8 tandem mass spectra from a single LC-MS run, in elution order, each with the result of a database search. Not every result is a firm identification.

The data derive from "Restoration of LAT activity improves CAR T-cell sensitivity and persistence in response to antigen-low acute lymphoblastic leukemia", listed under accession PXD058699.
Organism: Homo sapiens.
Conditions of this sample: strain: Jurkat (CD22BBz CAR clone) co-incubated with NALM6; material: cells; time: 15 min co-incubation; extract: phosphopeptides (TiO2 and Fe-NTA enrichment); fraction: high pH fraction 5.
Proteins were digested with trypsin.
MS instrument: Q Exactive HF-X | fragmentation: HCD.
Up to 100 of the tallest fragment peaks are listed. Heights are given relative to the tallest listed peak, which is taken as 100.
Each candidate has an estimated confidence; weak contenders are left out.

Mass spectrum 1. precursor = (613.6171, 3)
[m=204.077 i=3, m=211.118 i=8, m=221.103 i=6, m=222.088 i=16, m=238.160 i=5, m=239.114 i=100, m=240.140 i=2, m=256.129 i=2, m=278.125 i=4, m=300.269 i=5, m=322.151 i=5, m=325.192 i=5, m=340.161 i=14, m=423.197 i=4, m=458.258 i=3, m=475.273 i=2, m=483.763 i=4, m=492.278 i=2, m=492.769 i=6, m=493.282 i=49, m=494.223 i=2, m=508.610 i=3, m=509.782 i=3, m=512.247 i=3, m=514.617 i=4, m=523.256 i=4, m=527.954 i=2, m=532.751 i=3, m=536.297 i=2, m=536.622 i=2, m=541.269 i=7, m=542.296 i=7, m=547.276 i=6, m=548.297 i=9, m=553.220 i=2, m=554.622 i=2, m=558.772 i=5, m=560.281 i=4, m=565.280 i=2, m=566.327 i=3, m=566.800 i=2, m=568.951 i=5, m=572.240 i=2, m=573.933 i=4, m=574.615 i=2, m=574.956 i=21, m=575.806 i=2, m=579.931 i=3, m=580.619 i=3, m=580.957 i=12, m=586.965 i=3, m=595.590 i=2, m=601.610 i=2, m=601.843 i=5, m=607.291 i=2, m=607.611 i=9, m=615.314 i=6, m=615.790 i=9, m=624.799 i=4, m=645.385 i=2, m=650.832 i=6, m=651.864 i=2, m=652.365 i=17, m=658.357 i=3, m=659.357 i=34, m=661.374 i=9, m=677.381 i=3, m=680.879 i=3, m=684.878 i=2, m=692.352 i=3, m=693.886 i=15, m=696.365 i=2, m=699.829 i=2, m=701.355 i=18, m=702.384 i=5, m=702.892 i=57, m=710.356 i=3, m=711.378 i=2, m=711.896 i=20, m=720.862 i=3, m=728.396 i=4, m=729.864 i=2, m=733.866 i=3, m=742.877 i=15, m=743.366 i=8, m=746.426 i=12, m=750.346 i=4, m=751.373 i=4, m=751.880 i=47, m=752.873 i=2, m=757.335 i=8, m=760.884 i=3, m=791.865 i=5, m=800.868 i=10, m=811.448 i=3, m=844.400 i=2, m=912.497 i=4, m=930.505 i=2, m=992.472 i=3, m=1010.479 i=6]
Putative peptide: THTTALAGR[+6.0201]S[+79.9663]PS[+79.9663]PASGR[+6.0201]
Confidence: almost certain, 99%
Close rivals: n/a
PTMs: a heavy SILAC label on R9, phosphorylation on S10, phosphorylation on S12 and a heavy SILAC label on R17
Molecular formula: C56[13C]12H117N25O30P2
Bonds covered: 10 of 16
Precursor neutral mass: 1837.829 Da
Order taken from the database: T4-A5, L6-A7, G8-R9, P11-S12, P13-A14, G16-R17
Ion assignments: 238.160 -> y2, 325.192 -> y3, 493.282 -> y5, 757.335 -> y7, 572.240 -> y10^2, 750.346 -> y14^2, 800.868 -> y15^2, 579.931 -> y16^3, 239.114 -> b2, 340.161 -> b3, 512.247 -> b5, 696.365 -> b7, 458.258 -> b9^2, 475.273 -> y5-H2O, 659.357 -> y7-H3PO4, 523.256 -> y10-H3PO4^2, 558.772 -> y11-H3PO4^2, 615.314 -> y12-H3PO4^2, 650.832 -> y13-H3PO4^2, 701.355 -> y14-H3PO4^2, 751.880 -> y15-H3PO4^2, 791.865 -> y15-H2O^2, 221.103 -> b2-H2O, 322.151 -> b3-H2O, 423.197 -> b4-H2O, 492.769 -> b10-H3PO4^2, 532.751 -> b10-H2O^2, 624.799 -> b12-H3PO4^2, 211.118 -> a2, 580.957 -> parent-H3PO4^3, 607.611 -> parent-H2O^3, 256.129 -> int. PAS

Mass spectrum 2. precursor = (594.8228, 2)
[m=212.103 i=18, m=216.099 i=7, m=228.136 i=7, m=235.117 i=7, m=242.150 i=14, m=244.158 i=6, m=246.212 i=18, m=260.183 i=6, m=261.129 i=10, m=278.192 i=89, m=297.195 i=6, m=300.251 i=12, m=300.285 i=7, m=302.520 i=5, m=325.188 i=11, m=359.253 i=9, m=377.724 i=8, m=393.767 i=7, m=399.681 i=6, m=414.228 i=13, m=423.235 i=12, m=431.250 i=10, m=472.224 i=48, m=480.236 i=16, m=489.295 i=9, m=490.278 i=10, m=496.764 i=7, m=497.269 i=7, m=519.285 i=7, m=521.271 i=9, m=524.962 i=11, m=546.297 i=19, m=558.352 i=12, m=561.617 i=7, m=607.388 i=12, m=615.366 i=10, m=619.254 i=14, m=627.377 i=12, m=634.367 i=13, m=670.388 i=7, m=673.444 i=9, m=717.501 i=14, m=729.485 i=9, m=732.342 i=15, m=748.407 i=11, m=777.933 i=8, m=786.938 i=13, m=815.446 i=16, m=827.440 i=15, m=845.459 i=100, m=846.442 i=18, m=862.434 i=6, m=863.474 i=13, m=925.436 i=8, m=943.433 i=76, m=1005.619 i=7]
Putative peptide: IK[+4.0251]PNLSSS[+79.9663]PR[+6.0201]
Confidence: highly likely, 95%
Close rivals: n/a
PTMs: a SILAC label on K2, phosphorylation on S8 and a heavy SILAC label on R10
Molecular formula: C41[13C]6H80[2H]4N15O18P
Bonds covered: 4 of 9
Precursor neutral mass: 1187.631 Da
Order taken from the database: I1-K2, P3-N4, S6-S8, P9-R10
Ion assignments: 278.192 -> y2, 619.254 -> y5, 732.342 -> y6, 943.433 -> y8, 472.224 -> y8^2, 246.212 -> b2, 260.183 -> y2-H2O, 634.367 -> y6-H3PO4, 748.407 -> y7-H3PO4, 845.459 -> y8-H3PO4, 423.235 -> y8-H3PO4^2, 489.295 -> y9-H3PO4^2, 212.103 -> int. PN, 228.136 -> int. NL, 325.188 -> int. PNL

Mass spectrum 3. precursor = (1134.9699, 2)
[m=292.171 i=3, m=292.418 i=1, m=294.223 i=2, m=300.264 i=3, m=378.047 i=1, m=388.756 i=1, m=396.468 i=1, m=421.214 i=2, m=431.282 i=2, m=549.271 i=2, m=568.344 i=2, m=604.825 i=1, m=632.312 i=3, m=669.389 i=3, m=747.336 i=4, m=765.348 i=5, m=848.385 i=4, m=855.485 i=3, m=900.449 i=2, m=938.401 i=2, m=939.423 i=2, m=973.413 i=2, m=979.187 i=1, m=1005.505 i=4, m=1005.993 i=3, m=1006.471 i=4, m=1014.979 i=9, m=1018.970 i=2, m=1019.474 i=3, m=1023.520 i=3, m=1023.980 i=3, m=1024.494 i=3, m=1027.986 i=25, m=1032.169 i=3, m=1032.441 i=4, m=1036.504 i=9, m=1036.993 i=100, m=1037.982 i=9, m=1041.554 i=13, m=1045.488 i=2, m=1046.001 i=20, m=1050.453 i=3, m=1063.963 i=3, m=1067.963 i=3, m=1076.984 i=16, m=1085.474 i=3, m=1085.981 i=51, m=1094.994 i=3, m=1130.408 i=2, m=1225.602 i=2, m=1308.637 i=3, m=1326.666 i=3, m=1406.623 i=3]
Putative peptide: R[+6.0201]EEQTDT[+79.9663]S[+79.9663]DGESVTHHIR[+6.0201]
Confidence: highly likely, 90%
Close rivals: R[+6.0201]EEQT[+79.9663]DTS[+79.9663]DGESVTHHIR[+6.0201] [less likely, 5%]
PTMs: a heavy SILAC label on R1, phosphorylation on T7, phosphorylation on S8 and a heavy SILAC label on R18
Molecular formula: C71[13C]12H135N29O41P2
Bonds covered: 10 of 17
Precursor neutral mass: 2267.925 Da
Order taken from the database: R1-E2, T5-D6, T7-D9, G10-E11, S12-V13, I17-R18
Ion assignments for the first candidate: 294.223 -> y2, 431.282 -> y3, 568.344 -> y4, 669.389 -> y5, 855.485 -> y7, 1041.554 -> y9, 292.171 -> b2, 421.214 -> b3, 549.271 -> b4, 765.348 -> b6, 1225.602 -> y11-H3PO4, 1406.623 -> y12-H3PO4, 632.312 -> b5-H2O, 747.336 -> b6-H2O, 848.385 -> b7-H3PO4, 1130.408 -> b9-H3PO4, 1085.981 -> parent-H3PO4^2

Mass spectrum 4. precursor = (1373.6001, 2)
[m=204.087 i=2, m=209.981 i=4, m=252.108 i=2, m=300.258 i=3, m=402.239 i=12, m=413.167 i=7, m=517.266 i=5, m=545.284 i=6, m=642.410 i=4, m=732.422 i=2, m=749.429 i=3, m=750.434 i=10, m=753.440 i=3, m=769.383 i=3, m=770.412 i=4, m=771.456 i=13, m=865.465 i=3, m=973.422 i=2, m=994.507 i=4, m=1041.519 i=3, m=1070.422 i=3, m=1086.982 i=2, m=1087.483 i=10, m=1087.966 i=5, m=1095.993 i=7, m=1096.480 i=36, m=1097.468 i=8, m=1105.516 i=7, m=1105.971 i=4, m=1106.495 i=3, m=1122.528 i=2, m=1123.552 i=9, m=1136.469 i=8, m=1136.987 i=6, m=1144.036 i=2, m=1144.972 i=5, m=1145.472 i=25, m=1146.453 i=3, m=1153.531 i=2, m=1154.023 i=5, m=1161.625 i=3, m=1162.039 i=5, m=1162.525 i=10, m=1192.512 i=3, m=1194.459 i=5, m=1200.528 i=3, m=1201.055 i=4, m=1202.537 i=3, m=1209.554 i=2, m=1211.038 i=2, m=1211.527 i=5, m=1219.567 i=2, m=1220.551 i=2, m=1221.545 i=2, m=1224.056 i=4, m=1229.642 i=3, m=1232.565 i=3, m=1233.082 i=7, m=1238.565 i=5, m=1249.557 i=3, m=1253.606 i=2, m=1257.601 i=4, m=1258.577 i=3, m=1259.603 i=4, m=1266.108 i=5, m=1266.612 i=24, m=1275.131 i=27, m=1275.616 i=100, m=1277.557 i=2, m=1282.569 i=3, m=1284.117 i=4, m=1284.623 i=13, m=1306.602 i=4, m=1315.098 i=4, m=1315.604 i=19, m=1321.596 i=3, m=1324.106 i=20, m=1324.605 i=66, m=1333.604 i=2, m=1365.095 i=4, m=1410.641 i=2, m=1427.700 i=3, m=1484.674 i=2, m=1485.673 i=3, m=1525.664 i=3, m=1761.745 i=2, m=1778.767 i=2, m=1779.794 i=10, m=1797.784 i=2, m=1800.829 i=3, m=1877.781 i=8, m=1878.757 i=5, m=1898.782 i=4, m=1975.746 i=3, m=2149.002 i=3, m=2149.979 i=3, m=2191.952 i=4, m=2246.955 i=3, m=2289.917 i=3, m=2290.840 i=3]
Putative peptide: LLK[+4.0251]PGEEPS[+79.9663]EYT[+79.9663]DEEDTK[+4.0251]DHNK[+4.0251]
Confidence: almost certain, 99%
Close rivals: n/a
PTMs: a SILAC label on K3, phosphorylation on S9, phosphorylation on T12, a SILAC label on K18 and a SILAC label on K22
Molecular formula: C109H158[2H]12N28O50P2
Bonds covered: 11 of 21
Precursor neutral mass: 2745.186 Da
Order taken from the database: L1-K3, G5-E6, P8-T12, T17-K18, H20-K22
Ion assignments: 402.239 -> y3, 517.266 -> y4, 750.434 -> y6, 865.465 -> y7, 994.507 -> y8, 1123.552 -> y9, 1238.565 -> y10, 1975.746 -> y15, 2290.840 -> y18, 1194.459 -> y19^2, 642.410 -> b6, 771.456 -> b7, 732.422 -> y6-H2O, 1220.551 -> y10-H2O, 1221.545 -> y10-NH3, 1321.596 -> y11-H3PO4, 1484.674 -> y12-H3PO4, 1877.781 -> y15-H3PO4, 2289.917 -> y19-H3PO4, 1145.472 -> y19-H3PO4^2, 1211.527 -> y20-H3PO4^2, 753.440 -> b7-H2O, 1229.642 -> b11-H3PO4, 1410.641 -> b12-H3PO4, 1525.664 -> b13-H3PO4, 1898.782 -> b16-H3PO4, 2246.955 -> b19-H3PO4, 1192.512 -> b20-H3PO4^2, 1249.557 -> b21-H3PO4^2, 1324.605 -> parent-H3PO4^2, 1365.095 -> parent-NH3^2, 413.167 -> int. PGEE, 1485.673 -> y12-H3PO4 iso1

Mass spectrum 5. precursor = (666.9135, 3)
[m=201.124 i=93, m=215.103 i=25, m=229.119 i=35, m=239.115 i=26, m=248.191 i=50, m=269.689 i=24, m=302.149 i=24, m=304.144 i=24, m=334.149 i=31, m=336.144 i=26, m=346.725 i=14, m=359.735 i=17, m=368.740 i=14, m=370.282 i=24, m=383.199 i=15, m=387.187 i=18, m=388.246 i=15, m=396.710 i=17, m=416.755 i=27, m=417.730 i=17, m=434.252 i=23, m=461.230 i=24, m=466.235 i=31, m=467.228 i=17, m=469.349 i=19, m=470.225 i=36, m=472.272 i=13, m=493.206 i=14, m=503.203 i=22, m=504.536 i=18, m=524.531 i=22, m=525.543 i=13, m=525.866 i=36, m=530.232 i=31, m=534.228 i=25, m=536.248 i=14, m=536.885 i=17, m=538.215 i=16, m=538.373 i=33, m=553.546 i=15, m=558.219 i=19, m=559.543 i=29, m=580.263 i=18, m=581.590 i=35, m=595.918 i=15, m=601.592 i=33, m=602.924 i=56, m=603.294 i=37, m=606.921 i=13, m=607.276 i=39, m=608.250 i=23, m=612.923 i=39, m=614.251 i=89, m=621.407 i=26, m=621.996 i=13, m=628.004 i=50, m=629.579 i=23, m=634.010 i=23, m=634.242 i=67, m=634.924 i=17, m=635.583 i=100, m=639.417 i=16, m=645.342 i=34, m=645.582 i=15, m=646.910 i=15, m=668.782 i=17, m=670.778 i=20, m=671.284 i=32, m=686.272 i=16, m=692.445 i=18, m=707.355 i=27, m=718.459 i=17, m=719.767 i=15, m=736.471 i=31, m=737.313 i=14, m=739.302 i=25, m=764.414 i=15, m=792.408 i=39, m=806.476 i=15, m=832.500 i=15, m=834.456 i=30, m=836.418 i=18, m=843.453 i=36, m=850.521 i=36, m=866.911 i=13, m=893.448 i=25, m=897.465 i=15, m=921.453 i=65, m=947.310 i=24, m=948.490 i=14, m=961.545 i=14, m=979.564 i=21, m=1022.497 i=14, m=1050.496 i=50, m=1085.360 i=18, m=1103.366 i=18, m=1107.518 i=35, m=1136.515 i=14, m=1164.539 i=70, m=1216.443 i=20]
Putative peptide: DLTHS[+79.9663]DS[+79.9663]ESSLHM[+15.9949]SDR[+6.0201]
Confidence: less likely, 15%
Close rivals: DLTHS[+79.9663]DSES[+79.9663]SLHM[+15.9949]SDR[+6.0201] [less likely, 10%]; DLTHS[+79.9663]DSESS[+79.9663]LHM[+15.9949]SDR[+6.0201] [less likely, 10%]; DLTHSDSES[+79.9663]S[+79.9663]LHM[+15.9949]SDR[+6.0201] [less likely, 5%]
Precursor neutral mass: 1997.719 Da
Ion assignments for the first candidate: 383.199 -> y3, 530.232 -> y4, 334.149 -> y5^2, 229.119 -> b2, 467.228 -> b4, 466.235 -> y4-CH4SO, 603.294 -> y5-CH4SO, 302.149 -> y5-CH4SO^2, 536.248 -> b5-H3PO4, 947.310 -> b8-H3PO4, 686.272 -> b12-H3PO4^2, 201.124 -> a2, 634.242 -> parent-H3PO4^3, 645.582 -> parent-CH4SO^3

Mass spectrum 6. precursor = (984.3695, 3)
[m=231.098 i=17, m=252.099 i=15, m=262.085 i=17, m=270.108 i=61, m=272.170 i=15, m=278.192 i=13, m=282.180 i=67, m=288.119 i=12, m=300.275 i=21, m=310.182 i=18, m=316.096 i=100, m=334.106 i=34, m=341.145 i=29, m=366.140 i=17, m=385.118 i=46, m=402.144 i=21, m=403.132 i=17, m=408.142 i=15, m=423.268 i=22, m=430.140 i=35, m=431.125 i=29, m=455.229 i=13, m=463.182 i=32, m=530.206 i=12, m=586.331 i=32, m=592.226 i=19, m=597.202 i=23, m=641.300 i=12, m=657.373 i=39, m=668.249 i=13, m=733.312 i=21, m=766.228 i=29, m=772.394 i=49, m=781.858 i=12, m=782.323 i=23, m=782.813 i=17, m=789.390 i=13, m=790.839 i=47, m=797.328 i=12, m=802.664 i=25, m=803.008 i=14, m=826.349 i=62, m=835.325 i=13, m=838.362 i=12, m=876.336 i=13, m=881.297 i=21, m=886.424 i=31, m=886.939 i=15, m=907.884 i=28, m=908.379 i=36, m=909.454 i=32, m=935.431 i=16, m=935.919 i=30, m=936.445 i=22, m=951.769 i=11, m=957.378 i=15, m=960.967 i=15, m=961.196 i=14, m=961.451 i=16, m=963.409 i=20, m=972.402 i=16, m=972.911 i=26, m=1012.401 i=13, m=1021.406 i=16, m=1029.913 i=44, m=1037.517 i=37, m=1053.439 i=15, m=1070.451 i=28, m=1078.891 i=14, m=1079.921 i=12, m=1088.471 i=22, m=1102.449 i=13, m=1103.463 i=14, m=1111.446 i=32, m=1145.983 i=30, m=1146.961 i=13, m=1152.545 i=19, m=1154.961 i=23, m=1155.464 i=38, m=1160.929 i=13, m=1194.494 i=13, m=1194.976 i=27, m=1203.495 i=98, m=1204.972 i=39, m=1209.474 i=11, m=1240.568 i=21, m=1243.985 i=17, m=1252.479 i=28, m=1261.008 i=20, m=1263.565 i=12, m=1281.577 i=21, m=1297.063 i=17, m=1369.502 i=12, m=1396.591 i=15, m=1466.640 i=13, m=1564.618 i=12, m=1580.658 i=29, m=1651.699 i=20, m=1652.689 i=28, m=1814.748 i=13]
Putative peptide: EGM[+15.9949]NPSYDEYADS[+79.9663]DEDQHDAYLER[+6.0201]
Confidence: almost certain, 99%
Close rivals: n/a
PTMs: oxidation on M3, phosphorylation on S13 and a heavy SILAC label on R24
Molecular formula: C112[13C]6H166N31O54PS
Bonds covered: 14 of 23
Precursor neutral mass: 2950.087 Da
Order taken from the database: E1-M3, P5-Y7, E9-S13, E23-R24
Ion assignments: 310.182 -> y2, 423.268 -> y3, 586.331 -> y4, 657.373 -> y5, 772.394 -> y6, 909.454 -> y7, 455.229 -> y7^2, 1037.517 -> y8, 1152.545 -> y9, 1281.577 -> y10, 641.300 -> y10^2, 1396.591 -> y11, 1021.406 -> y16^2, 1078.891 -> y17^2, 1252.479 -> y20^2, 334.106 -> b3, 1263.565 -> y10-H2O, 733.312 -> y12-H3PO4^2, 1580.658 -> y13-H3PO4, 790.839 -> y13-H3PO4^2, 1651.699 -> y14-H3PO4, 826.349 -> y14-H3PO4^2, 1814.748 -> y15-H3PO4, 907.884 -> y15-H3PO4^2, 972.402 -> y16-H3PO4^2, 1012.401 -> y16-H2O^2, 1029.913 -> y17-H3PO4^2, 1111.446 -> y18-H3PO4^2, 1154.961 -> y19-H3PO4^2, 1203.495 -> y20-H3PO4^2, 1243.985 -> y20-NH3^2, 270.108 -> b3-CH4SO, 316.096 -> b3-H2O, 430.140 -> b4-H2O, 431.125 -> b4-NH3, 1209.474 -> b11-CH4SO, 262.085 -> int. M[+15.9949]N, 408.142 -> int. YDE, 463.182 -> int. PSYD, 592.226 -> int. PSYDE, 908.379 -> y15-H3PO4^2 iso1, 972.911 -> y16-H3PO4^2 iso1, 1155.464 -> y19-H3PO4^2 iso1, 1652.689 -> y14-H3PO4 iso1

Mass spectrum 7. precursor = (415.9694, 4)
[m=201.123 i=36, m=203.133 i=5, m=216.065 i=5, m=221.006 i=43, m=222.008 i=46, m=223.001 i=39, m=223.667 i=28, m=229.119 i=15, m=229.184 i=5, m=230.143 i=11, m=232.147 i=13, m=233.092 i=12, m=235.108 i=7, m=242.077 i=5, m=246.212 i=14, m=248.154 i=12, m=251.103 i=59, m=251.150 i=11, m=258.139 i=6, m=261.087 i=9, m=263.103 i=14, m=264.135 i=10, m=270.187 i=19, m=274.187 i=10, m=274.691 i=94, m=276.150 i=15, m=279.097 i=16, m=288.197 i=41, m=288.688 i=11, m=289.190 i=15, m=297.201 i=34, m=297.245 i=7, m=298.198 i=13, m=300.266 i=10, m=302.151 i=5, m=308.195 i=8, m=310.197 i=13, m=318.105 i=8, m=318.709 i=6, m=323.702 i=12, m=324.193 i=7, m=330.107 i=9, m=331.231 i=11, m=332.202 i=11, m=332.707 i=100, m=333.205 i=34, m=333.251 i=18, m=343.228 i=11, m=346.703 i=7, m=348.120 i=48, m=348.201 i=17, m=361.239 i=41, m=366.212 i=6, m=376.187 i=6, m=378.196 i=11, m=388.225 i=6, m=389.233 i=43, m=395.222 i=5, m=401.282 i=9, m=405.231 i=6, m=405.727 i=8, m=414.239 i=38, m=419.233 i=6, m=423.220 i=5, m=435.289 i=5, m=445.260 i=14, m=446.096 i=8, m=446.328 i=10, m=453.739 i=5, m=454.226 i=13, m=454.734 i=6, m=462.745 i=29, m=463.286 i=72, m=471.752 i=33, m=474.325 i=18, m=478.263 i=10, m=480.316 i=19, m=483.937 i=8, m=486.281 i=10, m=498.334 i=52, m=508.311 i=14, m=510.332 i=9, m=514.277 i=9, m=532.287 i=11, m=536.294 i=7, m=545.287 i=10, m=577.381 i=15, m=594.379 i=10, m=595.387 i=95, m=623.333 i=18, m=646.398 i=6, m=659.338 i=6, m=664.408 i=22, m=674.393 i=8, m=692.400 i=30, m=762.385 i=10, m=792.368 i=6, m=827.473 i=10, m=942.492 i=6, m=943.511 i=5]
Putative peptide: LK[+4.0251]DLFDYS[+79.9663]PPLHK[+4.0251]
Confidence: almost certain, 99%
Close rivals: n/a
PTMs: a SILAC label on K2, phosphorylation on S8 and a SILAC label on K13
Molecular formula: C75H106[2H]8N17O23P
Bonds covered: 8 of 12
Precursor neutral mass: 1659.848 Da
Order taken from the database: L1-K2, F5-Y7, H12-K13
Ion assignments: 288.197 -> y2, 401.282 -> y3, 498.334 -> y4, 595.387 -> y5, 298.198 -> y5^2, 762.385 -> y6, 246.212 -> b2, 361.239 -> b3, 474.325 -> b4, 270.187 -> y2-H2O, 664.408 -> y6-H3PO4, 332.707 -> y6-H3PO4^2, 827.473 -> y7-H3PO4, 414.239 -> y7-H3PO4^2, 454.226 -> y7-H2O^2, 942.492 -> y8-H3PO4, 471.752 -> y8-H3PO4^2, 545.287 -> y9-H3PO4^2, 659.338 -> y11-H3PO4^2, 229.184 -> b2-NH3, 343.228 -> b3-H2O, 446.328 -> a4, 308.195 -> int. PPL, 348.201 -> int. PLH, 376.187 -> int. DLF, 445.260 -> int. PPLH, 446.096 -> int. DYS[+79.9663], 508.311 -> int. K[+4.0251]DLF

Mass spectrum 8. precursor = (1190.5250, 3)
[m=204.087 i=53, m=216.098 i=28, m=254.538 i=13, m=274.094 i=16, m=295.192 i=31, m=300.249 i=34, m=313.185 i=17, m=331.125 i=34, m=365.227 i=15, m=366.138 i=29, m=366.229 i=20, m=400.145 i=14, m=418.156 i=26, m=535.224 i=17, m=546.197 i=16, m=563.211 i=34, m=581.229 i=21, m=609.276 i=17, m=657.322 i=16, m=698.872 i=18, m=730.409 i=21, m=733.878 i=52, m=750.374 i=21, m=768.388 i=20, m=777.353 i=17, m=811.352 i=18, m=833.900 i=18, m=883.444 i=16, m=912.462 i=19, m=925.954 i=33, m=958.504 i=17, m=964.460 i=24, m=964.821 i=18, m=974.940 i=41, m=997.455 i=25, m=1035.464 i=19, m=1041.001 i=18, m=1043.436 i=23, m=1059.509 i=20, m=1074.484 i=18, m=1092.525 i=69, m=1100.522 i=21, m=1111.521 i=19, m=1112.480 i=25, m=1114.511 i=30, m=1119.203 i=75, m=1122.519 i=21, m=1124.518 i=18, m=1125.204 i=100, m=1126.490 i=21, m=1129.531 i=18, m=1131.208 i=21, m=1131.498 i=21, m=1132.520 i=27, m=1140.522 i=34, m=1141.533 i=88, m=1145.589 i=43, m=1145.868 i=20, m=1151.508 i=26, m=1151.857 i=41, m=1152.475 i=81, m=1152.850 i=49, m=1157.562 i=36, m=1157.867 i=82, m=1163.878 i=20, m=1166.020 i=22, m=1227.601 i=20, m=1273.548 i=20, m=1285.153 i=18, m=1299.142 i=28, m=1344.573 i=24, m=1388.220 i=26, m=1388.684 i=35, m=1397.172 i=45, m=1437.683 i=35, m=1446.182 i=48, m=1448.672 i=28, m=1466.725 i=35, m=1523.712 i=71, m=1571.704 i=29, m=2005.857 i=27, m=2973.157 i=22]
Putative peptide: SQDSYPVS[+79.9663]PR[+6.0201]PFSSPSMS[+79.9663]PSHGMNIHNLASGK[+4.0251]
Confidence: about even, 50%
Close rivals: SQDSYPVSPR[+6.0201]PFSS[+79.9663]PSMS[+79.9663]PSHGMNIHNLASGK[+4.0251] [less likely, 30%]; SQDSYPVSPR[+6.0201]PFS[+79.9663]SPSMS[+79.9663]PSHGMNIHNLASGK[+4.0251] [less likely, 5%]
Precursor neutral mass: 3568.553 Da
Ion assignments for the first candidate: 295.192 -> y3, 366.229 -> y4, 730.409 -> y7, 1145.589 -> y11, 1466.725 -> y14, 733.878 -> y14^2, 974.940 -> y18^2, 216.098 -> b2, 331.125 -> b3, 418.156 -> b4, 581.229 -> b5, 777.353 -> b7, 811.352 -> b14^2, 768.388 -> y15-H3PO4^2, 833.900 -> y16-H3PO4^2, 925.954 -> y18-H3PO4^2, 1126.490 -> y21-H2O^2, 1446.182 -> y27-H3PO4^2, 400.145 -> b4-H2O, 563.211 -> b5-H2O, 1523.712 -> b14-H3PO4, 2005.857 -> b18-H3PO4, 1157.867 -> parent-H3PO4^3